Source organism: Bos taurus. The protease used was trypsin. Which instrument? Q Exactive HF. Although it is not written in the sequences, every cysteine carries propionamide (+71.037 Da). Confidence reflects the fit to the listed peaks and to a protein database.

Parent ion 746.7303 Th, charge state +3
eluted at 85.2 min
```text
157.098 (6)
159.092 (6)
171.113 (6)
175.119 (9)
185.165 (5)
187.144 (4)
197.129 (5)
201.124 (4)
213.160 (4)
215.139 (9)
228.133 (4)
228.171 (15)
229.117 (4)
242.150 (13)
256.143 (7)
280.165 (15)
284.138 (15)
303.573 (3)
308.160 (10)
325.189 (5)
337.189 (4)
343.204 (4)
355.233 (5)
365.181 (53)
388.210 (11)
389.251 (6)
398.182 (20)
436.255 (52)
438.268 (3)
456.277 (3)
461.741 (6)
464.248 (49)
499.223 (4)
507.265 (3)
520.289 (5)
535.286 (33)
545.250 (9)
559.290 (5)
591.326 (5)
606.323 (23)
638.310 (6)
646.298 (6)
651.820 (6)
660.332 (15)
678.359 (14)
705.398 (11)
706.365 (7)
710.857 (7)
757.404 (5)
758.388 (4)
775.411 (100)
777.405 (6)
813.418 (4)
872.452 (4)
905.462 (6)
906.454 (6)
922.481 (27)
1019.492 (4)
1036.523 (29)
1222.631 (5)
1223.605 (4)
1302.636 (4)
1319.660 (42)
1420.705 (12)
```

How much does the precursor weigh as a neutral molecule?
By the relation M = (m/z − 1.00728) × 3, M is 2237.169 Da.

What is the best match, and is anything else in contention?
[Gln->pyro-Glu]-QPVGVAAVITPWNFPSAMITR (0.99)

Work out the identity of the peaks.
157.098 [int(VG)], 159.092 [imm(W)], 171.113 [int(VA)], 175.119 [y1], 185.165 [int(VI-CO)], 187.144 [int(IT-CO)], 197.129 [int(PV)], 213.160 [int(VI)], 215.139 [int(IT)], 228.133 [int(GVA)], 242.150 [int(VAA)], 256.143 [int(PW-CO)], 280.165 [a3], 284.138 [int(PW)], 308.160 [b3], 337.189 [a4], 355.233 [int(AAVI)], 365.181 [b4], 388.210 [y7(2+)], 389.251 [y3], 398.182 [int(PWN)], 436.255 [a5], 461.741 [y8(2+)], 464.248 [b5], 520.289 [y4], 535.286 [b6], 545.250 [int(PWNF)], 591.326 [y5], 606.323 [b7], 651.820 [y11-NH3(2+)], 660.332 [y11(2+)], 678.359 [y6], 705.398 [b8], 710.857 [y12(2+)], 757.404 [y7-H2O], 758.388 [y7-NH3], 775.411 [y7], 905.462 [y8-NH3], 922.481 [y8], 1019.492 [y9-NH3], 1036.523 [y9], 1302.636 [y11-NH3], 1319.660 [y11], 1420.705 [y12]

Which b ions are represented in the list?
b3, b4, b5, b6, b7 and b8.

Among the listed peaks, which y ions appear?
y1, y3, y4, y5, y6, y7, y8, y9, y11 and y12.